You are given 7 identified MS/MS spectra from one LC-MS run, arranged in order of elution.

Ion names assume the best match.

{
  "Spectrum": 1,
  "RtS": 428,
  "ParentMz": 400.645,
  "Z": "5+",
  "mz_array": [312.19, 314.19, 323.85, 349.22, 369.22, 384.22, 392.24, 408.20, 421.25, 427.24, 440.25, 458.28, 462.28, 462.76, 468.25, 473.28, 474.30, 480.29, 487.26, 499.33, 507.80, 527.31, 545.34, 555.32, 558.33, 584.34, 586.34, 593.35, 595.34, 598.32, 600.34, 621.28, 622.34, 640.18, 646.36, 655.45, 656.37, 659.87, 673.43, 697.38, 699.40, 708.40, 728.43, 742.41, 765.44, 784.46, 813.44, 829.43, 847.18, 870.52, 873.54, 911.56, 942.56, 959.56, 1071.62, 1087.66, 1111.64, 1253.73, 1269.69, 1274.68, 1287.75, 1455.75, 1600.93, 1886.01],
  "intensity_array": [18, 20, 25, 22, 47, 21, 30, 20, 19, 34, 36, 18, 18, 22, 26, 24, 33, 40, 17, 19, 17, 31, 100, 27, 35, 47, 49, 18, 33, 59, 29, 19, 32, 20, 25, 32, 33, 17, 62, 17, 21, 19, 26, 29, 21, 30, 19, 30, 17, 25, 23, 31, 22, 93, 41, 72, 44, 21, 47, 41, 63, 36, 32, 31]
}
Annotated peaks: 474.30 (y4), 480.29 (y9^2), 545.34 (y5), 584.34 (b7), 586.34 (y11-NH3^2), 673.43 (y6), 728.43 (y14-NH3^2), 784.46 (y7-NH3), 959.56 (y9), 1087.66 (y10), 1287.75 (y12), 1600.93 (y16)
Sequence: KKAAGAGKVTKSAQKAQKAK
ID confidence: probable, 90%
Molecular formula: C86H159N29O25 | Intensity explained: 32% | Cleavages seen: 8 of 19

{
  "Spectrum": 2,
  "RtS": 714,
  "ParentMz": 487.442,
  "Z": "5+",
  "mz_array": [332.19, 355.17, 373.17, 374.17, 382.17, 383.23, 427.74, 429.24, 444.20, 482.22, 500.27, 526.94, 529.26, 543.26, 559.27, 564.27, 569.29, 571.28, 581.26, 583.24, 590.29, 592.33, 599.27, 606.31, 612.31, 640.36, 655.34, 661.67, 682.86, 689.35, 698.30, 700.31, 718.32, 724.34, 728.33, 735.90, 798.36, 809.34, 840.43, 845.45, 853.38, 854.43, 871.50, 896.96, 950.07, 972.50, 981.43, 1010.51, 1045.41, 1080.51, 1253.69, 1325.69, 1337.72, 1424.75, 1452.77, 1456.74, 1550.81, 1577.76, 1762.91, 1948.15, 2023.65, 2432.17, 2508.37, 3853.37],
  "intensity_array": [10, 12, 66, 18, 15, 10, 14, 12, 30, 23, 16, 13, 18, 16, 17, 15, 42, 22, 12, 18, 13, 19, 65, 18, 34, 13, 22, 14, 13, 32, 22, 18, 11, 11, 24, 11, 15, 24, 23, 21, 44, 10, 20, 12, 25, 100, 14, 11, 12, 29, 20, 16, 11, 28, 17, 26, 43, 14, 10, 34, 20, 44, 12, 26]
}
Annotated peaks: 355.17 (b3-H2O), 373.17 (b3), 374.17 (b3 iso1), 382.17 (y3), 482.22 (y8-H2O^2), 564.27 (b9^2), 569.29 (y14^3), 571.28 (a5), 581.26 (b5-H2O), 599.27 (b5), 612.31 (y15^3), 655.34 (y16^3), 700.31 (a6), 724.34 (y6), 728.33 (b6), 853.38 (y7), 981.43 (y8), 1080.51 (y9), 1452.77 (b12), 1577.76 (y13)
Sequence: DRTPEEKDRILVQEDRAPEH
ID confidence: secure, 99%
Molecular formula: C101H165N33O37 | Intensity explained: 36% | Cleavages seen: 11 of 19

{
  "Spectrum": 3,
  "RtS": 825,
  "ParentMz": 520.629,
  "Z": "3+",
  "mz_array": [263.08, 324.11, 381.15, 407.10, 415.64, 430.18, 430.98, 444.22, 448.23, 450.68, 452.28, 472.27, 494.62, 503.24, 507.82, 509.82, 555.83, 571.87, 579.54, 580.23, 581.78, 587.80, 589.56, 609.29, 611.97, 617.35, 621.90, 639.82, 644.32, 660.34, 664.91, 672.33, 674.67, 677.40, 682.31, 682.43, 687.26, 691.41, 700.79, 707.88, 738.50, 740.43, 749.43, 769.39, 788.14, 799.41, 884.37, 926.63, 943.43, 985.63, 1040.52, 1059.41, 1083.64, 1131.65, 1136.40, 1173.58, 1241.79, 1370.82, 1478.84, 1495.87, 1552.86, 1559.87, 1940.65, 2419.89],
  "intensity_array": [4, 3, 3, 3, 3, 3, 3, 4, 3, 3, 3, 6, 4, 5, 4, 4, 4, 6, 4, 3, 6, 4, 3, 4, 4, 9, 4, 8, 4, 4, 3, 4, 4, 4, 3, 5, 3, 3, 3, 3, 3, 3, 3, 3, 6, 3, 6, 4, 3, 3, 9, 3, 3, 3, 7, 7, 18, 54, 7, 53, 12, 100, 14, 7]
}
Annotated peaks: 472.27 (b7^2), 507.82 (y8^2), 571.87 (y9^2), 617.35 (y5), 677.40 (y11-NH3^2), 1241.79 (y10), 1370.82 (y11), 1559.87 (parent)
Sequence: (ac)-M(ox)EVKRLKVTELR
ID confidence: probable, 90%
Molecular formula: C67H122N20O20S | Intensity explained: 41% | Cleavages seen: 5 of 11

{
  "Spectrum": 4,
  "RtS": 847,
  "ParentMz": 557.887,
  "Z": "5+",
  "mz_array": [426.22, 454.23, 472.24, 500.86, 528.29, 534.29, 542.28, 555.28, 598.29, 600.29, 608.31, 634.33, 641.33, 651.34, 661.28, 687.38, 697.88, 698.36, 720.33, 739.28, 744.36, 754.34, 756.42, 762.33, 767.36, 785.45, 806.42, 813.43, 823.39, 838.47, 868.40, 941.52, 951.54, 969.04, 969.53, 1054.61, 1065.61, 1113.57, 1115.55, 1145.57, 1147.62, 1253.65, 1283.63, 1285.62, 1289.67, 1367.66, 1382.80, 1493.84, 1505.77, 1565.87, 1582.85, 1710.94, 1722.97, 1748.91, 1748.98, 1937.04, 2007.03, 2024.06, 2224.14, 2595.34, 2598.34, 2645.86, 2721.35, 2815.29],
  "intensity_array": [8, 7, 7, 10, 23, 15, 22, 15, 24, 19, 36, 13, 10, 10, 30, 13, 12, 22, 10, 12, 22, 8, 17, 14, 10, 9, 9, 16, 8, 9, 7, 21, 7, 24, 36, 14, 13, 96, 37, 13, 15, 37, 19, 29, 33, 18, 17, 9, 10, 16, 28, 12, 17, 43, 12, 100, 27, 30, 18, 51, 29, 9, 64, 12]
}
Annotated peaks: 472.24 (int(EDKV)), 528.29 (y14^3), 661.28 (b5), 756.42 (y13^2), 762.33 (b6), 813.43 (y7), 941.52 (y8), 969.04 (y17^2), 969.53 (y17^2 iso1), 1054.61 (y9), 1289.67 (y23-H2O^2), 1382.80 (y12), 1493.84 (y13-H2O), 1565.87 (y14-NH3), 1582.85 (y14), 1710.94 (y15), 1937.04 (y17), 2007.03 (y18-NH3), 2024.06 (y18), 2224.14 (y20)
Sequence: (ac)-M(ox)EDKVTSPEKAEEAKLKARYPHLG
ID confidence: probable, 90%
Molecular formula: C121H197N33O40S | Intensity explained: 36% | Cleavages seen: 11 of 23

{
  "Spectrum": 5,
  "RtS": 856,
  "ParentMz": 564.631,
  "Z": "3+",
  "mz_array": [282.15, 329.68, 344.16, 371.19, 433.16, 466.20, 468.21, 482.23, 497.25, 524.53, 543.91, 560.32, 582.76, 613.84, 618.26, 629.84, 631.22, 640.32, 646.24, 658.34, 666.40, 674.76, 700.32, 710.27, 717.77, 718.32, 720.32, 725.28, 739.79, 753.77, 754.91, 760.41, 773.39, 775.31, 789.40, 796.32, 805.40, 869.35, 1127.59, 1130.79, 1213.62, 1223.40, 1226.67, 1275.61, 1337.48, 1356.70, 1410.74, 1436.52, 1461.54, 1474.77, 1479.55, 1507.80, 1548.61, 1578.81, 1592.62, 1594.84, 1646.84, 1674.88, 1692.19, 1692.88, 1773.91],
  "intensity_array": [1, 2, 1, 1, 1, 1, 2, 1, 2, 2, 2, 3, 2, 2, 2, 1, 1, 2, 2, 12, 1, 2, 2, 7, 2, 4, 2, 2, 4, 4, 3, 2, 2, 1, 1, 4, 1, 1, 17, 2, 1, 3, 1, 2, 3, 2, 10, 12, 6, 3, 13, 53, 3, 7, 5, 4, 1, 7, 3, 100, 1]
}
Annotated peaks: 329.68 (y6^2), 371.19 (y7-H2O^2), 613.84 (y11^2), 658.34 (y6), 789.40 (y15-NH3^2), 805.40 (b8), 1226.67 (y11), 1410.74 (y13), 1507.80 (y14), 1594.84 (y15)
Sequence: PSPPSPIEKTPLGERS
ID confidence: probable, 90%
Molecular formula: C74H122N20O25 | Intensity explained: 25% | Cleavages seen: 6 of 15

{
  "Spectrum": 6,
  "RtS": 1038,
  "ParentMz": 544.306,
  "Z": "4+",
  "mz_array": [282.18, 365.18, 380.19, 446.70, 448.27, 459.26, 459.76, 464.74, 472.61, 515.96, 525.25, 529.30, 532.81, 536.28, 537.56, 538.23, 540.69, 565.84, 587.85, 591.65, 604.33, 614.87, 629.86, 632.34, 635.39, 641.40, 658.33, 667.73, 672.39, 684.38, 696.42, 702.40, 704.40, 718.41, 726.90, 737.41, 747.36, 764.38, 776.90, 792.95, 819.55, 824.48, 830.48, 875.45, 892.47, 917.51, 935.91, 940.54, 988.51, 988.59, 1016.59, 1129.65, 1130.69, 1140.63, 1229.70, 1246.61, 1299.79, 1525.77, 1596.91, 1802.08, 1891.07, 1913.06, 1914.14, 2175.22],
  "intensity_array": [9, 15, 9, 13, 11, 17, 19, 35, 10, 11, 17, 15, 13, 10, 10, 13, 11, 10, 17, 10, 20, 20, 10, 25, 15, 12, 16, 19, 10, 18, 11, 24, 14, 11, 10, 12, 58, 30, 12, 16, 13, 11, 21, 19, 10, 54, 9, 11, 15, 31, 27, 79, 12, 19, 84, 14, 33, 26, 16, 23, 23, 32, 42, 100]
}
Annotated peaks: 365.18 (b7-H2O^2), 459.26 (y8^2), 459.76 (y8^2 iso1), 464.74 (b9-H2O^2), 604.33 (a6), 614.87 (y11^2), 632.34 (b6), 641.40 (y12-H2O^2), 684.38 (y6-H2O), 696.42 (y19^3), 702.40 (y6), 747.36 (b7), 830.48 (y7), 875.45 (b8), 892.47 (b17-H2O^2), 917.51 (y8), 1016.59 (y9), 1129.65 (y10), 1140.63 (b11-H2O), 1299.79 (y12)
Sequence: SSTRSIDKAVLVSKAEELLK
ID confidence: secure, 99%
Molecular formula: C94H168N26O32 | Intensity explained: 39% | Cleavages seen: 10 of 19

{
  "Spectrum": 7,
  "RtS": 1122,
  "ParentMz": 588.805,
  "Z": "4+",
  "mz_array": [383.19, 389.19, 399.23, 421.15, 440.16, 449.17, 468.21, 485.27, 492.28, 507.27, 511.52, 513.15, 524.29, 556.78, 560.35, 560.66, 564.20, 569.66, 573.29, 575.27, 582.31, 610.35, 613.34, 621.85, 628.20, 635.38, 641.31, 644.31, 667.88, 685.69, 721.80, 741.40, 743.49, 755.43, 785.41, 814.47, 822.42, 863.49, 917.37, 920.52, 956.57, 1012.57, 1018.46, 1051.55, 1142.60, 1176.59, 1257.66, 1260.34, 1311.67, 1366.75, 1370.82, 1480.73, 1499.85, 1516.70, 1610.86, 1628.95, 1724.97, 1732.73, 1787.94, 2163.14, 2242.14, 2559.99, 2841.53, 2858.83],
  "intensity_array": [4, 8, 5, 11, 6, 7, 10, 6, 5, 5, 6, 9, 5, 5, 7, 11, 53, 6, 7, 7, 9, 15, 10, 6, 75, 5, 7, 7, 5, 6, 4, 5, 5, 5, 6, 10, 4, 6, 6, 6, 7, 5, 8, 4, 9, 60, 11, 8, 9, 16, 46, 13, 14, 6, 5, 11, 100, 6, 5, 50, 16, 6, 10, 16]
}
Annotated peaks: 449.17 (b4-CH4SO), 564.20 (b5-CH4SO), 628.20 (b5), 814.47 (y14^2), 920.52 (y16^2), 1176.59 (parent^2), 1370.82 (y12), 1499.85 (y13), 1724.97 (y15), 2163.14 (y19)
Sequence: (ac)-M(ox)EGHDPKEPEQLRKLFIGGL
ID confidence: probable, 90%
Molecular formula: C104H166N28O32S | Intensity explained: 51% | Cleavages seen: 6 of 19

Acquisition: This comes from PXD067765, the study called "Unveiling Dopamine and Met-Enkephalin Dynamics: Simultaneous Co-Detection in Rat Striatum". The sample is from Rattus norvegicus. Fast-scan cyclic voltammetry at carbon microelectrodes was used to co-detect dopamine and met-enkephalin release in rat striatal slices under electrical stimulation of varying parameters. Peptides released from slices were captured on C18 microbeads and analysed by mass spectrometry to validate the enkephalin signals. Released neuropeptides captured on C18 microbeads placed on striatal slices, eluted and analysed by nanoLC-nanoESI-TIMS-MS/MS on a Bruker timsTOF Pro 2. Experimental condition: material: striatal slice releasate; extract: C18 microbead capture. Digestion enzyme: none used. Source instrument: timsTOF Pro 2.